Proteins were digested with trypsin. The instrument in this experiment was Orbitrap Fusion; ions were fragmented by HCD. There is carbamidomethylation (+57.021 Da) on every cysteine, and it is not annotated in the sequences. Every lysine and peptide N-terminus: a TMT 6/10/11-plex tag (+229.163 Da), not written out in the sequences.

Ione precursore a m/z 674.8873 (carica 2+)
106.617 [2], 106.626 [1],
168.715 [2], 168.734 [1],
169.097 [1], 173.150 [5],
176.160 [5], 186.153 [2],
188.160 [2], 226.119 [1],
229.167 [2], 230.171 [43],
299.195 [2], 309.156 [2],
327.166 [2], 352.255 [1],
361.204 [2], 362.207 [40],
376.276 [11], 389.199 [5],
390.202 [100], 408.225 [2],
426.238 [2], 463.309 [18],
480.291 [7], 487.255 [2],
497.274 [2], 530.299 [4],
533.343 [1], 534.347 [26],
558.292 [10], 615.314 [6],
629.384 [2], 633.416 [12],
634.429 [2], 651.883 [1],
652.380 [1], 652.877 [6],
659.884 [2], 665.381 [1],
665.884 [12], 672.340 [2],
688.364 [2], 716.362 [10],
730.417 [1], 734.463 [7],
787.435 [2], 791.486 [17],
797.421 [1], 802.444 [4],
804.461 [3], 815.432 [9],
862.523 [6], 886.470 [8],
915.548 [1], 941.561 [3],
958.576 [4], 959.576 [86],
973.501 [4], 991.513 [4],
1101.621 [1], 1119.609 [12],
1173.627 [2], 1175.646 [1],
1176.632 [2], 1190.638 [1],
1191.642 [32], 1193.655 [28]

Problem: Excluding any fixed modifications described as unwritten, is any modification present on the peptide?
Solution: No modification to report.

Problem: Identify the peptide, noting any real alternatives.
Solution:
* CPAGTVASK	very high, 99%

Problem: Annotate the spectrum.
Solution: 390.202 = b1, 959.576 = y8, 230.171 = whole tag, 362.207 = a1, 534.347 = y3, 463.309 = y2, 791.486 = y6, 633.416 = y4, 665.884 = precursor-H2O²⁺, 376.276 = y1, 716.362 = b5, 558.292 = b3, 815.432 = b6, 886.470 = b7, 480.291 = y8²⁺, 734.463 = y5, 862.523 = y7, 615.314 = b4, 973.501 = b8, 530.299 = a3, 941.561 = y8-H2O, 487.255 = b2, 327.166 = internal PAGT, 787.435 = a6, 688.364 = a5, 426.238 = internal PAGTV, 497.274 = internal PAGTVA, 169.097 = internal PA, 797.421 = b6-H2O, 226.119 = internal PAG

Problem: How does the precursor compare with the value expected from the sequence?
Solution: Calc. m/z 674.8866, error +1.1 ppm.